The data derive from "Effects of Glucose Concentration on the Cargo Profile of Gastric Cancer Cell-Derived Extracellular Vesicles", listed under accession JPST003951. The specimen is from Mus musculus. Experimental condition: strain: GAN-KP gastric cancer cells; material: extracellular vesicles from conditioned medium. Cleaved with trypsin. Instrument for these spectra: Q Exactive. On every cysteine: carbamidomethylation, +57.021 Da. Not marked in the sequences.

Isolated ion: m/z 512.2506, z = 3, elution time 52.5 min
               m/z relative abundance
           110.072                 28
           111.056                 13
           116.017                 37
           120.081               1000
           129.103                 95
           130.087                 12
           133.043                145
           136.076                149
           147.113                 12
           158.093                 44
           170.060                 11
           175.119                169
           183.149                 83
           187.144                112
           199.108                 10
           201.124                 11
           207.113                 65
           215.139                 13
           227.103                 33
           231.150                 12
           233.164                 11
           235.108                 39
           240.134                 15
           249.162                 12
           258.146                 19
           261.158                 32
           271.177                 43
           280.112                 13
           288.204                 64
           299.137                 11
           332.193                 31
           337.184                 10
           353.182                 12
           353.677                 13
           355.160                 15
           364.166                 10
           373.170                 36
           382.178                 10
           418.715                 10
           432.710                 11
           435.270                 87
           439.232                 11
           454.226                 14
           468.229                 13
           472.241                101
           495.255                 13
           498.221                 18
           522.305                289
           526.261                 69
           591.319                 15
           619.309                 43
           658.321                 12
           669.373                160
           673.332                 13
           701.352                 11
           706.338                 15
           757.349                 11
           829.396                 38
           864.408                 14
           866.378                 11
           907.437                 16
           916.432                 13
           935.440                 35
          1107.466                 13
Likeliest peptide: KEDVFSCFSFLR 99%
Elemental formula: C70H103N17O20S | Intensity explained: 72% | Cleavages seen: 10 of 11 | Protein: Dihydroxyacetone phosphate acyltransferase (Gnpat, P98192) | Observed mass: 1533.730 Da
Annotated peaks:
120.081  Imm-F
133.043  Imm-C(cam)
158.093  y1-NH3
175.119  y1
207.113  int(FS-CO)
233.164  int(FL-CO)
235.108  int(FS)
240.134  b2-H2O
258.146  b2
261.158  int(FL)
271.177  y2-NH3
288.204  y2
353.677  b6 2+
355.160  b3-H2O
364.166  int(FSF-H2O)
373.170  b3
382.178  int(FSF)
435.270  y3
454.226  b4-H2O
472.241  b4
498.221  b8-H2O 2+
522.305  y4
619.309  b5
669.373  y5
706.338  b6
829.396  y6
866.378  b7
916.432  y7